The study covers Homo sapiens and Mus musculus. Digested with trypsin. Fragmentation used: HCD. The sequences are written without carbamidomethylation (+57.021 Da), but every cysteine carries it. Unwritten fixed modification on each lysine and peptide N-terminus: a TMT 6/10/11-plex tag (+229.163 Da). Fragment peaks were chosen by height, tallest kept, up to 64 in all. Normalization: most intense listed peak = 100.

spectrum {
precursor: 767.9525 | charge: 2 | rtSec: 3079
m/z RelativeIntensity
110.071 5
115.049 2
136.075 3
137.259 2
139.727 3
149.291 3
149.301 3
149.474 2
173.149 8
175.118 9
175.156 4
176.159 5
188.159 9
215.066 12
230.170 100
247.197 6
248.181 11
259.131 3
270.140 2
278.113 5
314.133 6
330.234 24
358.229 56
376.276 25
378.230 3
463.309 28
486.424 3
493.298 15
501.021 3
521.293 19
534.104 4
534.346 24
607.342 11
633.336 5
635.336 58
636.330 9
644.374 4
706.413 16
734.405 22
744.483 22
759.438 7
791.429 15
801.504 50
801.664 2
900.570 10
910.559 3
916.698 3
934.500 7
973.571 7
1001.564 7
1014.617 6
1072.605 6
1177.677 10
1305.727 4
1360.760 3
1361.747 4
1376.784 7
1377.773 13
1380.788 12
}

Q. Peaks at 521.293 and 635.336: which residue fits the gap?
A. They sit 114.043 apart, and that matches asparagine (N) (residue mass 114.043).

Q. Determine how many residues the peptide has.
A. The peptide has 10 residues.

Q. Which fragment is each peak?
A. whole tag at 230.170, b3 at 635.336, b1 at 358.229, y6 at 801.504, y2 at 463.309, y1 at 376.276, a1 at 330.234, y3 at 534.346, y5 at 744.483, b4 at 734.405, b2 at 521.293, a4 at 706.413, a2 at 493.298, b5 at 791.429, a3 at 607.342, y7 at 900.570, y9 at 1177.677, b7 at 1001.564, a7 at 973.571, precursor-NH3^2+ at 759.438, b8 at 1072.605, y8 at 1014.617, YN internal at 278.113, immonium Y at 136.075

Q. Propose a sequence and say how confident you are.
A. QYNVGPLASK (0.99)

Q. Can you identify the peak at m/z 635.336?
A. mz=635.336; ion=b3; description=the first 3 residues (QYN), charge 1+